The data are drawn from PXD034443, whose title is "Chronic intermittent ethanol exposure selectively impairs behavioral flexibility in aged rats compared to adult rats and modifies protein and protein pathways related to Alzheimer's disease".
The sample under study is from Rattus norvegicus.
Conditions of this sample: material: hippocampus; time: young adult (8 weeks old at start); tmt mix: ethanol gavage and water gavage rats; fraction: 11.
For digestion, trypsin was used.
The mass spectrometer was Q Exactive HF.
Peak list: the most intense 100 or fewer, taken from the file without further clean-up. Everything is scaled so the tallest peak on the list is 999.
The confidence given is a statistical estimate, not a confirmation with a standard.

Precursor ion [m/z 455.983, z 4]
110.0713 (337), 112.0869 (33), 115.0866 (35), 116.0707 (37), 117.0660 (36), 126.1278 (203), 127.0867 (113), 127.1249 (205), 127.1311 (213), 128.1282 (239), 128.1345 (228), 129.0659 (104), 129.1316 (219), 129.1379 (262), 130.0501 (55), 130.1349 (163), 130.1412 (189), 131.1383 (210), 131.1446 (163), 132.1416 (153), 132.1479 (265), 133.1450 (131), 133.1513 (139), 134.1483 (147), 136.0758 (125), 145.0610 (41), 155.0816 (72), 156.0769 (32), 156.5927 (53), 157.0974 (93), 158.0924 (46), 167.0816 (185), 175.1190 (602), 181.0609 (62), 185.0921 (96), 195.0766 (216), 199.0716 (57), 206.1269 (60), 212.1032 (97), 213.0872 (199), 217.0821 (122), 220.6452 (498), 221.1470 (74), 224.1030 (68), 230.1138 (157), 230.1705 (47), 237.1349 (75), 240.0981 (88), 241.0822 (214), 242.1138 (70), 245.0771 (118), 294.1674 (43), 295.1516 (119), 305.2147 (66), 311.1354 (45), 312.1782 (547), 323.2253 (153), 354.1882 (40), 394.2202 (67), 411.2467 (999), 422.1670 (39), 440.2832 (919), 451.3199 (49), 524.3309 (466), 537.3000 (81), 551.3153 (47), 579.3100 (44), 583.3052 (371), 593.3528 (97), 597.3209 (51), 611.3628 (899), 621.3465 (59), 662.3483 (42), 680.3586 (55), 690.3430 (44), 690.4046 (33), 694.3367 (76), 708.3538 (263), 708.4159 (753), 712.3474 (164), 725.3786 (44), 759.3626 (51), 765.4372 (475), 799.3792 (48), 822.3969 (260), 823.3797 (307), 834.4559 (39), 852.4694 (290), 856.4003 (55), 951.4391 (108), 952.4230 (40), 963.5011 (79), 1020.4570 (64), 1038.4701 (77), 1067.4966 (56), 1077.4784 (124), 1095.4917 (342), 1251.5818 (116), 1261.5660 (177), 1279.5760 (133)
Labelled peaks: y(1) (175.1190), y(2) (312.1782), y(2)^2 (156.5927), y(3) (411.2467), y(3)^2 (206.1269), y(4) (524.3309), y(5) (611.3628), y(6) (708.4159), y(7) (765.4372), y(8) (852.4694), b(3) (725.3786), y(1)-NH3 (158.0924), y(2)-H2O (294.1674), y(2)-NH3 (295.1516), y(3)-NH3 (394.2202), y(5)-H2O (593.3528), y(6)-H2O (690.4046), y(8)-H2O (834.4559), y(9)-H2O (963.5011), b(3)-NH3 (708.3538), b(4)-H2O (822.3969), b(4)-NH3 (823.3797), b(5)-H2O (951.4391), b(5)-NH3 (952.4230), b(6)-H2O (1038.4701), b(7)-H2O (1095.4917), b(9)-H2O (1279.5760), internal SG-CO (117.0660), internal GP-CO (127.0867), internal SG (145.0610), internal GP (155.0816), internal PS-CO (157.0974), internal PS-H2O (167.0816), internal PS (185.0921), internal ES-H2O (199.0716), internal ES (217.0821), internal SGP-H2O (224.1030), internal VH (237.1349), internal SGP (242.1138), internal DE (245.0771), immonium H (110.0713), immonium R-NH3 (112.0869), immonium Y (136.0758), tag ion (305.2147), reporter (126.1278), reporter (127.1249), reporter (127.1311), reporter (128.1282), reporter (128.1345), reporter (129.1316), reporter (129.1379), reporter (130.1349), reporter (130.1412), reporter (131.1383), reporter (131.1446), reporter (132.1416), reporter (132.1479), reporter (133.1450), reporter (133.1513), reporter (134.1483)
Candidates:
- [+304.2071]-QEYDESGPSIVHR 99%
Modified residues: a TMTpro tag on the N-terminus
Elemental formula: C72[13C]7H122N20[15N]2O27
Share of listed intensity explained: 71%
Cleavages seen: 9 of 12
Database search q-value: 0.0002
Precursor neutral mass: 1819.903 Da
Order not fixed by the main ion series: Q1-Y3, D4-E5